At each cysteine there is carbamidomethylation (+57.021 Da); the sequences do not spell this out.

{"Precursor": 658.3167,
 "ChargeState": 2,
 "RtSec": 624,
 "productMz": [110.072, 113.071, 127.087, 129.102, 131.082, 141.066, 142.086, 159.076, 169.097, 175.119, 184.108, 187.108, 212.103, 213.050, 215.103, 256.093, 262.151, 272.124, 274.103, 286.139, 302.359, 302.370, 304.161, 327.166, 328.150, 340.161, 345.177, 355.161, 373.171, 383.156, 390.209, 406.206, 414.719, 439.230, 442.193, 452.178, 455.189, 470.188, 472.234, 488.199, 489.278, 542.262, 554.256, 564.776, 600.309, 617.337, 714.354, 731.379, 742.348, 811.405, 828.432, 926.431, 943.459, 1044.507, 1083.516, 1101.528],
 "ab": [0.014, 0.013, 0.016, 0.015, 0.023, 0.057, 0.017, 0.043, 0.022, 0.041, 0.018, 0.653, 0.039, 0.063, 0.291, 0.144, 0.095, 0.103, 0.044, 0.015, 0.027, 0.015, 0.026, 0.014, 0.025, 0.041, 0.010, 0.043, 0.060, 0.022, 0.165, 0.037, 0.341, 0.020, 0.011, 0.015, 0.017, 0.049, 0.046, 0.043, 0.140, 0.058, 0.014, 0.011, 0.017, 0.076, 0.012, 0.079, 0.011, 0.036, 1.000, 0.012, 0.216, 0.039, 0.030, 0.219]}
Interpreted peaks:
* 175.119 = y1+ +R
* 262.151 = y2+ +S
* 390.209 = y3+ +Q
* 489.278 = y4+ +V
* 617.337 = y5+ +Q
* 731.379 = y6+ +N
* 828.432 = y7+ +P
* 414.719 = y7++
* 943.459 = y8+ +D
* 472.234 = y8++
* 1044.507 = y9+ +T
* 1101.528 = y10+ +G
* 215.103 = b2+ +DV
* 272.124 = b3+ +G
* 373.171 = b4+ +T
* 488.199 = b5+ +D
* 600.309 = y5-NH3+
* 714.354 = y6-NH3+
* 811.405 = y7-NH3+
* 406.206 = y7-NH3++
* 1083.516 = y10-H2O+
* 542.262 = y10-H2O++
* 355.161 = b4-H2O+
* 470.188 = b5-H2O+
* 187.108 = a2+
* 345.177 = a4+
* 131.082 = GT-CO internal
* 141.066 = GT-H2O internal
* 159.076 = GT internal
* 184.108 = PN-CO internal
* 212.103 = PN internal
* 256.093 = GTD-H2O internal
* 274.103 = GTD internal
* 340.161 = PNQ internal
* 439.230 = PNQV internal
* 455.189 = DPNQ internal
Match: DVGTDPNQVQSR (99%)
Modifications: none
Molecular formula: C52H86N18O22
Explained intensity: 92%
Bonds covered: 10 of 11
Stretches of unproven order: D1-V2

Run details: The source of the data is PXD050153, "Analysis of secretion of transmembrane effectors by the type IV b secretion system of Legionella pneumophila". Sample source (organism): Legionella pneumophila. Proteins were proteolysed with trypsin. Acquisition details: instrument Q Exactive, fragmentation HCD.